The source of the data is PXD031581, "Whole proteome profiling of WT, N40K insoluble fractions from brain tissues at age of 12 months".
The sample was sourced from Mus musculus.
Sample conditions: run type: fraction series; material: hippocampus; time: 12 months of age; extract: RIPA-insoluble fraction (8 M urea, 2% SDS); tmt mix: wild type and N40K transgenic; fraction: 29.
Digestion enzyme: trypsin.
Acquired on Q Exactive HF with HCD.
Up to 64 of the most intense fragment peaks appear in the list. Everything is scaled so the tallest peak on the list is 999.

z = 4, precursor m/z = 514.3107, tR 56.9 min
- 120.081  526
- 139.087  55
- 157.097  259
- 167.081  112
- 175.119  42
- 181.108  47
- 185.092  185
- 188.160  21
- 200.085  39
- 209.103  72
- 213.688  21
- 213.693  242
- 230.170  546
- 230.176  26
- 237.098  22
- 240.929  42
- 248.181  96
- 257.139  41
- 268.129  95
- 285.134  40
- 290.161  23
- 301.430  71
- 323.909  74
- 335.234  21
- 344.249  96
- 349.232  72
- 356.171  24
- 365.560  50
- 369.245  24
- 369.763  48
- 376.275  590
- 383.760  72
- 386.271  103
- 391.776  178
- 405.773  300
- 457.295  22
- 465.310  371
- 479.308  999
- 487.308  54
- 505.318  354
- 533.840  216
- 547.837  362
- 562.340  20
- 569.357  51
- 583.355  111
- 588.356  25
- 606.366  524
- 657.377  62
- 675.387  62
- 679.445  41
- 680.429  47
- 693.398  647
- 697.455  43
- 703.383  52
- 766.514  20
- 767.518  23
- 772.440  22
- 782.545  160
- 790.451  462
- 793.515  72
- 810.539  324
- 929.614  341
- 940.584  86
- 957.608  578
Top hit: [+229.1629]-RPLTLFHAVPSTEK[+229.1629] (prob. 99%)
Theoretical neutral mass: 2053.2090 Da
Mass error: +2.3 ppm
Bond coverage: 11 of 13
Protein: Rho GTPase-activating protein 26 (Arhgap26, Q6ZQ82)
Species: Mus musculus
Observed mass: 2053.214 Da
Residues the ladder does not order: P2-T4
Matched peaks: 376.275 y1; 505.318 y2; 606.366 y3; 693.398 y4; 790.451 y5; 386.271 b1; 697.455 b4; 349.232 b4^2+; 810.539 b5; 405.773 b5^2+; 957.608 b6; 479.308 b6^2+; 547.837 b7^2+; 365.560 b7^3+; 583.355 b8^2+; 487.308 y2-H2O; 588.356 y3-H2O; 675.387 y4-H2O; 772.440 y5-H2O; 465.310 b2-H2O; 679.445 b4-H2O; 680.429 b4-NH3; 793.515 b5-NH3; 940.584 b6-NH3; 782.545 a5; 929.614 a6; 157.097 PS-CO internal; 167.081 PS-H2O internal; 181.108 HA-CO internal; 185.092 PS internal; 209.103 HA internal; 257.139 FH-CO internal; 285.134 FH internal; 356.171 FHA internal; 120.081 imm F; 230.170 tag ion